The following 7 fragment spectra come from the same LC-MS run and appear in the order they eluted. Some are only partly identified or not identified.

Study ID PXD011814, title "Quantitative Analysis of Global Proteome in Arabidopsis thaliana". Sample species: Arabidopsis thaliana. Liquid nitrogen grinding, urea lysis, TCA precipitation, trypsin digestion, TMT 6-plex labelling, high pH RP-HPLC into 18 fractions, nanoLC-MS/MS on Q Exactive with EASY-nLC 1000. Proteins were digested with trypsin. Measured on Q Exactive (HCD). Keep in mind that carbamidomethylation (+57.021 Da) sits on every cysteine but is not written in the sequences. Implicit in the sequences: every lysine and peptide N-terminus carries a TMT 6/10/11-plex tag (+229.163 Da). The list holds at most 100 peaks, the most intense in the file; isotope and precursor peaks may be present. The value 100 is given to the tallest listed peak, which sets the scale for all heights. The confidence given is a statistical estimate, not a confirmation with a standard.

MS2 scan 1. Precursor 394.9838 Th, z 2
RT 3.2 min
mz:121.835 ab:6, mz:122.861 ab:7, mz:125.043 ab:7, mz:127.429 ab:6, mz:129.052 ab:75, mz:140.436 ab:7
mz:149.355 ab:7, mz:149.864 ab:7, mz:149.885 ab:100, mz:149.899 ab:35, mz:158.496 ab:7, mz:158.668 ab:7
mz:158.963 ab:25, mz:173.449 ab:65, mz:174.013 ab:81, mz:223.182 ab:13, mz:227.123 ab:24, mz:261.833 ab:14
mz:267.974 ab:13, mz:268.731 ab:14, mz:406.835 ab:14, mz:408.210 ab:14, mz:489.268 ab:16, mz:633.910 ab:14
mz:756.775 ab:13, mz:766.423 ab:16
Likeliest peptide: no reliable match

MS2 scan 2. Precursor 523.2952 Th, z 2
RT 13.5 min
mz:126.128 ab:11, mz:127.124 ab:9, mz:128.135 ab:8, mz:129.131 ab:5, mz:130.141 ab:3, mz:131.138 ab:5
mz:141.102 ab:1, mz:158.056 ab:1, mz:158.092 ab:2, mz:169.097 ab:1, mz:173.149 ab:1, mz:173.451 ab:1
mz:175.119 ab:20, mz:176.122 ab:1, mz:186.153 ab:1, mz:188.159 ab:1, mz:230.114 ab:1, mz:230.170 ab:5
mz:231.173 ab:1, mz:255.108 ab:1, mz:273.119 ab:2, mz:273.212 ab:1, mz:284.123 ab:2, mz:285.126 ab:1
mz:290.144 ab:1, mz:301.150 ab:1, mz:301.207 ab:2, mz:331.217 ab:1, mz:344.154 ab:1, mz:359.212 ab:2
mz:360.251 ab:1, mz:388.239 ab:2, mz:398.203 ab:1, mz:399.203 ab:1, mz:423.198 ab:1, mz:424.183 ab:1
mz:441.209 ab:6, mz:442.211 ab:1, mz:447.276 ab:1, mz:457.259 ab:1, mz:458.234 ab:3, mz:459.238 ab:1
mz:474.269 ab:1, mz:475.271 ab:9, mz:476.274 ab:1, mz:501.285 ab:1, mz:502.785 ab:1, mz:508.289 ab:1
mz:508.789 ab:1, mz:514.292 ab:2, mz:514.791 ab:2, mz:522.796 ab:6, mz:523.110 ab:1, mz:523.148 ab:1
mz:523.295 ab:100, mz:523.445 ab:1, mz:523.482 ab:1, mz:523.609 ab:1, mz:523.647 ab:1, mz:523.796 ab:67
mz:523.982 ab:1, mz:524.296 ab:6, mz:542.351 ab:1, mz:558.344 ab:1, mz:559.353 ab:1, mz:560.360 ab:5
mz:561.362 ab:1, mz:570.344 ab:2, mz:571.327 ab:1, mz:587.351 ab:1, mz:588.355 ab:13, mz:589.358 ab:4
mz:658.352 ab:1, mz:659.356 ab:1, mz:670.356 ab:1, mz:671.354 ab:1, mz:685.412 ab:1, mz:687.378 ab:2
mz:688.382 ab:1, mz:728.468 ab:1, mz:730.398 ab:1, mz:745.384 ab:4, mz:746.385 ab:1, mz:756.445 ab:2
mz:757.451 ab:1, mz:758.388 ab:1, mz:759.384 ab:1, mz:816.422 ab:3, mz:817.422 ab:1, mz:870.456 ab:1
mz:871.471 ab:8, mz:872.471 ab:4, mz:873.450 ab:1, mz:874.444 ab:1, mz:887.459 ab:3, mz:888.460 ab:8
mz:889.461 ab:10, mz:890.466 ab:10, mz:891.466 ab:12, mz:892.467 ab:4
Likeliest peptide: no reliable match

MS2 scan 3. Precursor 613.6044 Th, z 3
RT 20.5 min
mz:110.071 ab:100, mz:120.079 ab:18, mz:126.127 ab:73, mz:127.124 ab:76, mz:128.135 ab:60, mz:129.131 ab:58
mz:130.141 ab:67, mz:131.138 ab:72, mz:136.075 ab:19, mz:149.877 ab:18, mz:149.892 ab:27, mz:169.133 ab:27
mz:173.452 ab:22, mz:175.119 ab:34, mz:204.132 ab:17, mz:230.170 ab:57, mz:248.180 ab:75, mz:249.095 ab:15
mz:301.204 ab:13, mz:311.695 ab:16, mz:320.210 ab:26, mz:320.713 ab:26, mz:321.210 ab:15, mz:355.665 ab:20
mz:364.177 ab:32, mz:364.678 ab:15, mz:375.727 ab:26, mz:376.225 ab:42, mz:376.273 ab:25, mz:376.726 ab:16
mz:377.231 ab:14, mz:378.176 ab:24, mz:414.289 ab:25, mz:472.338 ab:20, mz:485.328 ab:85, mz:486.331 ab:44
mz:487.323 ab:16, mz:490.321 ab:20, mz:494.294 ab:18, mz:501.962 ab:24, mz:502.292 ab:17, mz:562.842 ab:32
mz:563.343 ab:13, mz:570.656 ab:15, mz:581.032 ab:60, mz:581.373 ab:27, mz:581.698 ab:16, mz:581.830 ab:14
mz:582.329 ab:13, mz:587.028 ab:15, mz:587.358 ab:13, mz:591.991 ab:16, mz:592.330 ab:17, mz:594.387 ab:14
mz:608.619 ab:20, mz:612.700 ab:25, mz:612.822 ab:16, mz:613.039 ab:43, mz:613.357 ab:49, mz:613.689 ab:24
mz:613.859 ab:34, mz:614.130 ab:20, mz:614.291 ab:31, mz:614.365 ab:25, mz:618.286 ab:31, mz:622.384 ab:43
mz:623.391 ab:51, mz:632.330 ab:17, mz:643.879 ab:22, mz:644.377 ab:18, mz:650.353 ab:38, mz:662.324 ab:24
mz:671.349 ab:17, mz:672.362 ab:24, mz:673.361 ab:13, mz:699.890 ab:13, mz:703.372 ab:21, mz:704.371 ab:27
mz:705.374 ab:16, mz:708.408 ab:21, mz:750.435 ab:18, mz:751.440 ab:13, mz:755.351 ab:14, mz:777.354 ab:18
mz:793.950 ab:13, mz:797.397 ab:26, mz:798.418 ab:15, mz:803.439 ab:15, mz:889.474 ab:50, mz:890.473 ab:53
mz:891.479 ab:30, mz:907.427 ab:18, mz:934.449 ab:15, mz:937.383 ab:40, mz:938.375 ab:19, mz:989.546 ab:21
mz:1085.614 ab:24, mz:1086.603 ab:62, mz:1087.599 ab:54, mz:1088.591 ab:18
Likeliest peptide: NCNHFCDVLCDR [60%]; another sequence or form [40%]
Peak labels: 175.12 y1 | 662.32 y5 | 777.35 y6 | 937.38 y7 | 618.29 b3 | 755.35 b4 | 378.18 b4++ | 110.07 Imm-H | 120.08 Imm-F | 230.17 tag ion | 126.13 reporter | 127.12 reporter | 128.14 reporter | 129.13 reporter | 130.14 reporter | 131.14 reporter

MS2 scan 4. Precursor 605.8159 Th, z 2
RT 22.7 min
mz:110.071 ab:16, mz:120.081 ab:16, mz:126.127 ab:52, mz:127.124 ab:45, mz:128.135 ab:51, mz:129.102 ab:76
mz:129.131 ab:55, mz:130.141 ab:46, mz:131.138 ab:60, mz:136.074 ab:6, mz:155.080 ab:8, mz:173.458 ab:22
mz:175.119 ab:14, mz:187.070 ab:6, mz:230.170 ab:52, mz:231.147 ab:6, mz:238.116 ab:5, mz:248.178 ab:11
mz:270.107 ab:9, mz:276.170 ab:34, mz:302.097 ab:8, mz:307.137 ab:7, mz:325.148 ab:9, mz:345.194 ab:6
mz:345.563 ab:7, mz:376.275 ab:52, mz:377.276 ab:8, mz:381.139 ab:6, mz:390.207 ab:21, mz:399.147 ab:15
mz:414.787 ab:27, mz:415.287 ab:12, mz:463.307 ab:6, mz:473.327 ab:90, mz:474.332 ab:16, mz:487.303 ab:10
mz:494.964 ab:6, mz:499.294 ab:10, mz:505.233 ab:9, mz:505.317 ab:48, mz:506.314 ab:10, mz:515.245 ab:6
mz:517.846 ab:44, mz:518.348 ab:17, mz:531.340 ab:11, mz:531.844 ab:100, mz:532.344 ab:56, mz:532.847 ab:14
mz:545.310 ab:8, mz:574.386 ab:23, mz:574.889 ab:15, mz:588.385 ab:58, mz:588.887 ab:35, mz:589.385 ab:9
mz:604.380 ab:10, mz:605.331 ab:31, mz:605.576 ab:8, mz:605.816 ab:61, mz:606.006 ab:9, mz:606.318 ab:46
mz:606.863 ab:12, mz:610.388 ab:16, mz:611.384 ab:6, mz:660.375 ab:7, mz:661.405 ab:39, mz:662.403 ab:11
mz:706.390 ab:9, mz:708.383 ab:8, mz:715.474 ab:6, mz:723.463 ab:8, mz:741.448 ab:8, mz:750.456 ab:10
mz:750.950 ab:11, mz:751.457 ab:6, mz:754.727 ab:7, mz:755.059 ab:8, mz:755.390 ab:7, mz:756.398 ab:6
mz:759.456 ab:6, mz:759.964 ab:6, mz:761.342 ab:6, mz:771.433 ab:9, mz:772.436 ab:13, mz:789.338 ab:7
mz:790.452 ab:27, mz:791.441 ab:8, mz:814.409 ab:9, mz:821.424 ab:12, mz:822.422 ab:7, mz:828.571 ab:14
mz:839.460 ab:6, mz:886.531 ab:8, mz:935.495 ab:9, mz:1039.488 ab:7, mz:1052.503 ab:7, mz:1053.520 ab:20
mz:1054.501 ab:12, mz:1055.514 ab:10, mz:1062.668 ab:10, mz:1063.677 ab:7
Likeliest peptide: FTLDDGTGR [35%]; another sequence or form [65%]
Peak labels: 175.12 y1 | 390.21 y4 | 505.23 y5 | 706.39 b4 | 821.42 b5 | 605.82 p++ | 120.08 Imm-F | 230.17 tag ion | 126.13 reporter | 127.12 reporter | 128.14 reporter | 129.13 reporter | 130.14 reporter | 131.14 reporter | 606.32 p++ isotope | 822.42 b5 isotope

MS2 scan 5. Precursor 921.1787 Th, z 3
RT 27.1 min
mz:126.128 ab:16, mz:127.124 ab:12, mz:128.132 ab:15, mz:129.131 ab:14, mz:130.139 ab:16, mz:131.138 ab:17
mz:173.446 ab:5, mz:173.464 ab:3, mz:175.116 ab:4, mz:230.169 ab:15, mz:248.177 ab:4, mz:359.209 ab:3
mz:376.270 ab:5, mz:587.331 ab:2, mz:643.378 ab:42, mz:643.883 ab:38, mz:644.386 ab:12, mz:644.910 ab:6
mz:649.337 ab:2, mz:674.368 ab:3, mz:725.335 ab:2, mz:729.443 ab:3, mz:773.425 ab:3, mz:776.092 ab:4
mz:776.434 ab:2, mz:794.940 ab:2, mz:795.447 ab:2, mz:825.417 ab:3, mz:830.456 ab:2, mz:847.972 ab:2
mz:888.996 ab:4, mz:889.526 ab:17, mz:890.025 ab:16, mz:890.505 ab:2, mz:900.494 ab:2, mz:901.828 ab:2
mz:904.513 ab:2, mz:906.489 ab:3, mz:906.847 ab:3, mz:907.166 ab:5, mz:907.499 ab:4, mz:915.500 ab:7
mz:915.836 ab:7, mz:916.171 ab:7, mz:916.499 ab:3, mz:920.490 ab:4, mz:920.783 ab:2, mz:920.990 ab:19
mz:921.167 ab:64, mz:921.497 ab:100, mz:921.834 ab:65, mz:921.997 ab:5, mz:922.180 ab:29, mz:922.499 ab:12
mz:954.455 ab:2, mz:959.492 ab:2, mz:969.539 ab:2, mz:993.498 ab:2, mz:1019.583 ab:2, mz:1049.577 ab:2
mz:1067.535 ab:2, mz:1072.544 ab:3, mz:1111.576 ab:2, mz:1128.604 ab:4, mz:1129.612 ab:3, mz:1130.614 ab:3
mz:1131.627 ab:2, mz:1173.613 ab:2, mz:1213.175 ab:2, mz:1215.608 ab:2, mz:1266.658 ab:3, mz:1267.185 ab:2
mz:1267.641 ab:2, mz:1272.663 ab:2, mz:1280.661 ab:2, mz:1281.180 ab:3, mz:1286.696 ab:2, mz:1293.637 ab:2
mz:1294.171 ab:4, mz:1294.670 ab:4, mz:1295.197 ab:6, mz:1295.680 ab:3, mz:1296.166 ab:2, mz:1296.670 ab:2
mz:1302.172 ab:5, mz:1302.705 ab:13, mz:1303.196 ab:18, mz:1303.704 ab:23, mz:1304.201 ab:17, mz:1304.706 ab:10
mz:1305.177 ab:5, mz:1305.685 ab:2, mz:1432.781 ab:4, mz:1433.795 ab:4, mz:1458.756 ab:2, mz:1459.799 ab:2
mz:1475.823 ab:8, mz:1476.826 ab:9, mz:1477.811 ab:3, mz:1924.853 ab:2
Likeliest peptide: EKNNTEYKLETMVGVYR [65%]; another sequence or form [35%]
Peak labels: 175.12 y1 | 825.42 y7 | 954.46 y8 | 1067.54 y9 | 359.21 b1 | 847.97 b8++ | 904.51 b9++ | 1019.58 b11++ | 1294.17 b16++ | 900.49 y13-H2O++ | 915.50 p-NH3+++ | 921.17 p+++ | 230.17 tag ion | 126.13 reporter | 127.12 reporter | 128.13 reporter | 129.13 reporter | 130.14 reporter | 131.14 reporter | 915.84 p-NH3+++ isotope | 916.17 p-NH3+++ 2nd isotope | 916.50 p-NH3+++ 3rd isotope | 921.50 p+++ isotope | 921.83 p+++ 2nd isotope | 1294.67 b16++ isotope

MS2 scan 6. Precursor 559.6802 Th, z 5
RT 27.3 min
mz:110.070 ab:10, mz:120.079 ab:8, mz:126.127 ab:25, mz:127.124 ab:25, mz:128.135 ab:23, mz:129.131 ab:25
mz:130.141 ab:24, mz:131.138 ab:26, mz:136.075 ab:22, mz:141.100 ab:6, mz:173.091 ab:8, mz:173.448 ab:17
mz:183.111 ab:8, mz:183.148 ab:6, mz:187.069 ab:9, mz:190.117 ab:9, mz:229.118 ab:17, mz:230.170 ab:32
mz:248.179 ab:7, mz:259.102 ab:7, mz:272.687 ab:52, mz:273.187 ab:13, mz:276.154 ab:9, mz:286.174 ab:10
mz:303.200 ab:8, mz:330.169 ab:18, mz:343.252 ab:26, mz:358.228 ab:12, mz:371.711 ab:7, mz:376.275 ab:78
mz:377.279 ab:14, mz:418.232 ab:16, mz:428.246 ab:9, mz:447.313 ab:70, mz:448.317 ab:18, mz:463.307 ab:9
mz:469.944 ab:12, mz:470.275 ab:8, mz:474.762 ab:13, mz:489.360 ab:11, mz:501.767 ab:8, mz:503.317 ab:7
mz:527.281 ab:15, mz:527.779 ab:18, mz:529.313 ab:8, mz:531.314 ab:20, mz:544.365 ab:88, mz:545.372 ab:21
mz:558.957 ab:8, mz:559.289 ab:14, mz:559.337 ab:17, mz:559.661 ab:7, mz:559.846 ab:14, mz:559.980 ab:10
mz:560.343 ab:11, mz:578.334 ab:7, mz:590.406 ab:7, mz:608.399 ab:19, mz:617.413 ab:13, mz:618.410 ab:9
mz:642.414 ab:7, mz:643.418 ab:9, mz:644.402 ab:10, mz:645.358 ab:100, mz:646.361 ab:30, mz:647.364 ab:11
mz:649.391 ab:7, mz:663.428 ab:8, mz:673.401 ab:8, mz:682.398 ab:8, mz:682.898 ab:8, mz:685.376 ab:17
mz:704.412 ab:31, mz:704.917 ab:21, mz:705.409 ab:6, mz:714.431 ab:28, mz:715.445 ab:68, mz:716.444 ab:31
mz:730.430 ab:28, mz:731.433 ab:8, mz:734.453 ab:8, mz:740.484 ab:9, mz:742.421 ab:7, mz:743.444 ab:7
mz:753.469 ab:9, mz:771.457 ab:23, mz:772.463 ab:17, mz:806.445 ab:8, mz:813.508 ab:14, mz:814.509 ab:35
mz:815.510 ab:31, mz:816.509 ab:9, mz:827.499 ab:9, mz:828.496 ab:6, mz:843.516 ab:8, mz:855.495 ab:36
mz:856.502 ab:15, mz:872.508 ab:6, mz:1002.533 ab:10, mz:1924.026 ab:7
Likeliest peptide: MGINPIM(ox)M(ox)SAGELESGNAGEPAK [99%]
Backbone bonds with an ion: 9 of 22
Peak labels: 376.28 y1 | 447.31 y2 | 544.37 y3 | 272.69 y3++ | 730.43 y5 | 418.23 b2 | 531.31 b3 | 645.36 b4 | 855.50 b6 | 1002.53 b7 | 503.32 a3 | 827.50 a6 | 259.10 int. SGN | 330.17 int. LES | 230.17 tag ion | 126.13 reporter | 127.12 reporter | 128.14 reporter | 129.13 reporter | 130.14 reporter | 131.14 reporter | 273.19 y3++ isotope | 377.28 y1 isotope | 448.32 y2 isotope | 545.37 y3 isotope | 646.36 b4 isotope | 647.36 b4 2nd isotope | 731.43 y5 isotope | 828.50 a6 isotope | 856.50 b6 isotope

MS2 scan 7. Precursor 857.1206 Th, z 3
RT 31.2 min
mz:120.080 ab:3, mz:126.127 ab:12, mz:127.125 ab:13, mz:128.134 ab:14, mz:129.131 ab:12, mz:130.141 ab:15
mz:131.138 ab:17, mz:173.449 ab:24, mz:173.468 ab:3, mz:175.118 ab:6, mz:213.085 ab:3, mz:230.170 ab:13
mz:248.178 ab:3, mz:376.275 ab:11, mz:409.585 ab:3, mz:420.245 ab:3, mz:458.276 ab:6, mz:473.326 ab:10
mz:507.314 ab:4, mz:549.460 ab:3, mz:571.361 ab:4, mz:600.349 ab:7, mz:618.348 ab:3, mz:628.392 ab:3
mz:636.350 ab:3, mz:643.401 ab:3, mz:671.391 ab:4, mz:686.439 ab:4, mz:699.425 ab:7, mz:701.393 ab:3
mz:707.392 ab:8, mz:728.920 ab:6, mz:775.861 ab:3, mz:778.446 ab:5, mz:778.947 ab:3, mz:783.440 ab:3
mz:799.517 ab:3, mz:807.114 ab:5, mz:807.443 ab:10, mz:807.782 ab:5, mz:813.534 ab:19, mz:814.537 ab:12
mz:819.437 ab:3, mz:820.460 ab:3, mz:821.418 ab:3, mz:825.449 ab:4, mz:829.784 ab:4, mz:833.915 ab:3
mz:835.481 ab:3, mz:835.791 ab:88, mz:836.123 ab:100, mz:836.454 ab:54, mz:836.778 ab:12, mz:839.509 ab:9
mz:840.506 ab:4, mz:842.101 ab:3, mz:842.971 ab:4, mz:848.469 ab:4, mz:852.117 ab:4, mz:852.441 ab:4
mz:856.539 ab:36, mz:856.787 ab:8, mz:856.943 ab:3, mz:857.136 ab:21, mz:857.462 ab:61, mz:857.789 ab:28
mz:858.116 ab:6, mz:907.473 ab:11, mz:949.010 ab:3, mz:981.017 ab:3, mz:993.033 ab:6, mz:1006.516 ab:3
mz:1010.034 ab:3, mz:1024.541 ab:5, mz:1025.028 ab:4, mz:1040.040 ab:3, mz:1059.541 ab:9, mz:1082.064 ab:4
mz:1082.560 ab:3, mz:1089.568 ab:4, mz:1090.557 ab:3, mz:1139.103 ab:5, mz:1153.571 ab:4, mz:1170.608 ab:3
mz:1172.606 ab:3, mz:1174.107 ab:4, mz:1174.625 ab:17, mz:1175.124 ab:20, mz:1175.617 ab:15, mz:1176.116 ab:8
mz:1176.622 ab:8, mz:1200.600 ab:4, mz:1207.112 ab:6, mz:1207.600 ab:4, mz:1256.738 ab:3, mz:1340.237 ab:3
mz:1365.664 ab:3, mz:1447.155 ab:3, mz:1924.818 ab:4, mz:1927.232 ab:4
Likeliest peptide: LDAAALKGEEVEM(ox)ESLFSR [65%]; another sequence or form [35%]
Peak labels: 175.12 y1 | 458.28 b2 | 600.35 b4 | 671.39 b5 | 571.36 b7++ | 728.92 b10++ | 778.45 b11++ | 842.97 b12++ | 981.02 b14++ | 1024.54 b15++ | 907.47 b13-H2O++ | 120.08 Imm-F | 230.17 tag ion | 126.13 reporter | 127.13 reporter | 128.13 reporter | 129.13 reporter | 130.14 reporter | 131.14 reporter | 778.95 b11++ isotope